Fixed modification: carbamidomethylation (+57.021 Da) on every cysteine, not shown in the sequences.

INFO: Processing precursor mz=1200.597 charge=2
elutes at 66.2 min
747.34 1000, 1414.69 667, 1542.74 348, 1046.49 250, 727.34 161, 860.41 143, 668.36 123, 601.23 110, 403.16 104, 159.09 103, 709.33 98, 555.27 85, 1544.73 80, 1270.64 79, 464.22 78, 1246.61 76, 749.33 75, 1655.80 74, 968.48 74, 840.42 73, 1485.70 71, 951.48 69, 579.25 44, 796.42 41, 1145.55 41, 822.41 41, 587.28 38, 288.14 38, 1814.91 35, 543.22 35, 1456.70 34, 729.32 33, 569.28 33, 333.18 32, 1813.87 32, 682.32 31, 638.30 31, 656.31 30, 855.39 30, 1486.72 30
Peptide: ALTWDGTIGAPATVGEIPADMADK (confidence 99%)
Molecular formula: C105H166N26O36S
Calculated mass: 2399.1679 Da
Share of listed intensity explained: 81%
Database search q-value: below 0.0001
Source protein: Elongation factor G (fusA, Q57CQ5)
Position in protein: 188-211
Organism: Brucella abortus
Residues whose order the peaks leave open: A1-D5, G6-T7, P11-A12, G15-E16, P18-A19, A22-K24
Annotation:
747.34 1000 "y7", 1414.69 667 "y14", 1542.74 348 "y16", 1046.49 250 "y10", 727.34 161 "b7-H2O", 860.41 143 "y8", 668.36 123 "none", 601.23 110 "int. PADMAD", 403.16 104 "int. TWD", 159.09 103 "immonium W", 709.33 98 "none", 555.27 85 "int. PATVGE", 1544.73 80 "none", 1270.64 79 "none", 464.22 78 "y4", 1246.61 76 "y12", 749.33 75 "none", 1655.80 74 "y17", 968.48 74 "b10-H2O", 840.42 73 "b8-H2O", 1485.70 71 "y15", 951.48 69 "none", 579.25 44 "y5", 796.42 41 "none", 1145.55 41 "y11", 822.41 41 "none", 587.28 38 "b5", 288.14 38 "int. TW", 1814.91 35 "none", 543.22 35 "none", 1456.70 34 "none", 729.32 33 "y7-H2O", 569.28 33 "b5-H2O", 333.18 32 "y3", 1813.87 32 "y19", 682.32 31 "none", 638.30 31 "none", 656.31 30 "none", 855.39 30 "none", 1486.72 30 "none"

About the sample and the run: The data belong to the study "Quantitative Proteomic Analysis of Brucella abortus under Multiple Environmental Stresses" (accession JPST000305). Sample source (organism): Brucella abortus. Sample conditions: strain: 104-M; material: cells. Proteins were digested with trypsin. The instrument used was Q Exactive.